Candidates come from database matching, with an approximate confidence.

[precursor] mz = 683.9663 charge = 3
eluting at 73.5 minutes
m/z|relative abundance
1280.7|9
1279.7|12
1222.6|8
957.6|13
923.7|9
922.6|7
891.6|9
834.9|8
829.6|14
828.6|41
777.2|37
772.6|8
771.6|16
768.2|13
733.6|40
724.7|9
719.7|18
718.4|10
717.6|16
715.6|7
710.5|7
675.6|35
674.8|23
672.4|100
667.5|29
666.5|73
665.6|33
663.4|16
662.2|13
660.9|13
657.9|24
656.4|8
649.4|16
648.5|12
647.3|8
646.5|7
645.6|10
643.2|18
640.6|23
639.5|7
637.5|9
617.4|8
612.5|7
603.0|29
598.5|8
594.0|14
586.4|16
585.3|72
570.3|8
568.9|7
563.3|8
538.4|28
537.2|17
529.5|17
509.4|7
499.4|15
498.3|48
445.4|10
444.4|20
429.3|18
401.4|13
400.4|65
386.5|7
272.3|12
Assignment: QEEQTTC[Propionamide]TTEGWSPEPR
Match confidence: 85%
Modified residues: propionamide on C7
Formula: C84H128N24O34S
Mass error: +1.2 ppm
Intensity explained: 41%
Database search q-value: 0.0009
Source protein: Coagulation factor XIII B chain (F13B, P05160)
Location: 70-86
Organism: Homo sapiens
Neutral mass: 2048.877 Da
Residues the ladder does not order: Q1-T6, P14-E15, P16-R17
Peaks accounted for:
m/z 585.3: y5
m/z 498.3: y4
m/z 828.6: y7
m/z 733.6: b12(2+)
m/z 777.2: b13(2+)
m/z 603.0: b10-H2O(2+)
m/z 538.4: b9-H2O(2+)
m/z 640.6: b11(2+)
m/z 771.6: y6
m/z 717.6: b6
m/z 586.4: y5 iso1
m/z 499.4: y4 iso1
m/z 829.6: y7 iso1
m/z 957.6: y8
m/z 768.2: b13-H2O(2+) or y13(2+)
m/z 1279.7: b11
m/z 272.3: y2
m/z 718.4: b6 iso1
m/z 891.6: b7
m/z 724.7: b12-H2O(2+)
m/z 1280.7: b11 iso1
m/z 772.6: y6 iso1
m/z 1222.6: b10
m/z 598.5: b5-H2O
m/z 386.5: y6(2+)

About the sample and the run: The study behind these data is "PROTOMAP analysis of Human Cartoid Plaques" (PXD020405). This sample is of Homo sapiens origin. Sample details: material: carotid atherosclerotic plaque tissue; clinical group: carotid atherosclerosis; method: SDS-PAGE in-gel tryptic digest, label-free LC-MS/MS; fraction: gel band 6. Proteins were cut into peptides with trypsin. The technique used to fragment the peptides was CID. Fragment tolerance: 0.5 m/z.